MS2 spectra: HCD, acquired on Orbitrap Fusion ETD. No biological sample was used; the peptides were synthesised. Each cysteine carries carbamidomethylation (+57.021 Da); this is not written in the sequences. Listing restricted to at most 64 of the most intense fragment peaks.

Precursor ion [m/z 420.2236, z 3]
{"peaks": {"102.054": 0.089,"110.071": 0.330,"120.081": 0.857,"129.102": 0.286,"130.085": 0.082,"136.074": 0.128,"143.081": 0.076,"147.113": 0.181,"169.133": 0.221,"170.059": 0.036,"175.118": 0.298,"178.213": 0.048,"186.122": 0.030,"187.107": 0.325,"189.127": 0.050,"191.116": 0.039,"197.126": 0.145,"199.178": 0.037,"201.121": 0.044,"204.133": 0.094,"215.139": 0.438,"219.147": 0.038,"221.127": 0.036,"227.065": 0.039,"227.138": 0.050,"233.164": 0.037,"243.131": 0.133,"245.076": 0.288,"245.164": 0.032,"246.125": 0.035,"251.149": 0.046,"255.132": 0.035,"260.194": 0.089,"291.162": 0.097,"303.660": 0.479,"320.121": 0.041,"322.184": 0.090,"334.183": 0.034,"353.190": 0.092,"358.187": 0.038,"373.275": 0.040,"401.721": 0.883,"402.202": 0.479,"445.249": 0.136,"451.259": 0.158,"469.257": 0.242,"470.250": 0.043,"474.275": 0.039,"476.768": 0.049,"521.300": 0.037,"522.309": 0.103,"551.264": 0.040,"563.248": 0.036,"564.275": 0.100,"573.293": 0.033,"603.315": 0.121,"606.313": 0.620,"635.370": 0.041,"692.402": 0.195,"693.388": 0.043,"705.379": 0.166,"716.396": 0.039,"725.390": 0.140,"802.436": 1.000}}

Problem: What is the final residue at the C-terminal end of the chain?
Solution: R, that is, arginine.

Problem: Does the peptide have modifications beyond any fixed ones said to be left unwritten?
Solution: None.

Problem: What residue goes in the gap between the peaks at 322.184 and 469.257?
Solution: gap=147.073; residue=phenylalanine (F); residue mass=147.068

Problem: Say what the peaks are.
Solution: {"y1 +R": 175.118, "y2 +F": 322.184, "y3 +F": 469.257, "y4 +H": 606.313, "y4^2": 303.660, "y5 +V": 705.379, "y5^2": 353.190, "y6 +P": 802.436, "y6^2": 401.721, "y7^2 +V": 451.259, "y9^2 +ED": 573.293, "b2 +LE": 243.131, "y9-H2O^2": 564.275, "a2": 215.139, "int. VP-CO": 169.133, "int. VP": 197.126, "int. ED-H2O": 227.065, "int. ED": 245.076, "int. PVH": 334.183, "immonium E": 102.054, "immonium H": 110.071, "immonium F": 120.081}

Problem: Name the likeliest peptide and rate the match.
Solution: LEDVPVHFFR
Est. probability: 0.99

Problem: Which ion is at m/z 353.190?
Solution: m/z 353.190 is identified as y5^2, representing the last 5 residues (VHFFR), charge 2+.

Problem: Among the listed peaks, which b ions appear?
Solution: b2.